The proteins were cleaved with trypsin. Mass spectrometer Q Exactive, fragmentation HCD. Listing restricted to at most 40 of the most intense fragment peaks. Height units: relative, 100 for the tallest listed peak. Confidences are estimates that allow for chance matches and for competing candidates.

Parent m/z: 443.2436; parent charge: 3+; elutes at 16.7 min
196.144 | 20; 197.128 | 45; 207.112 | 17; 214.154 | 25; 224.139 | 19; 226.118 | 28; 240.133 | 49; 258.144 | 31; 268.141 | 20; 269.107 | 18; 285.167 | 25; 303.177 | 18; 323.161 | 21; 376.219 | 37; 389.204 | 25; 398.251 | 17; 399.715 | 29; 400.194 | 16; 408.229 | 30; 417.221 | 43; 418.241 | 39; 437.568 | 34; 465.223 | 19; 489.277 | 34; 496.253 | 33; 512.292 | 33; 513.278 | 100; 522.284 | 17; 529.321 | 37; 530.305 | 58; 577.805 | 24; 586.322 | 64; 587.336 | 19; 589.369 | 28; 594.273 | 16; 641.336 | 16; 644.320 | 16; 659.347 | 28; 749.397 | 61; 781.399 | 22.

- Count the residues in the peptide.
  Length: 10 residues.

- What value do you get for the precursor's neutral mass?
  1326.709 Da [(m/z − 1.00728) × 3].

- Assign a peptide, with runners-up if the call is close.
  RQLDRELNQR
Confidence in the match: 99%
Lower-ranked matches: none

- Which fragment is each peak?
  268.14 = b2-NH3, 285.17 = b2, 303.18 = y2, 398.25 = b3, 399.72 = b6++, 400.19 = y3-NH3, 408.23 = y6++, 417.22 = y3, 437.57 = precursor-NH3+++, 496.25 = b4-NH3, 512.29 = y4-H2O, 513.28 = b4, 522.28 = y8++, 530.31 = y4, 577.81 = y9-NH3++, 641.34 = y5-H2O, 659.35 = y5, 781.40 = b6-NH3

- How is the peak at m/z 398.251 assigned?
  The annotation at m/z 398.251 is b3, which stands for the first 3 residues (RQL), charge 1+.

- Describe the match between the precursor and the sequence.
  Calculated m/z: 443.2445; error: -2.0 ppm.

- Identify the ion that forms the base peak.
  The ion b4 gives the peak at m/z 513.278; it corresponds to the first 4 residues (RQLD), charge 1+.

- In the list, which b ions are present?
  b2, b3, b4 and b6.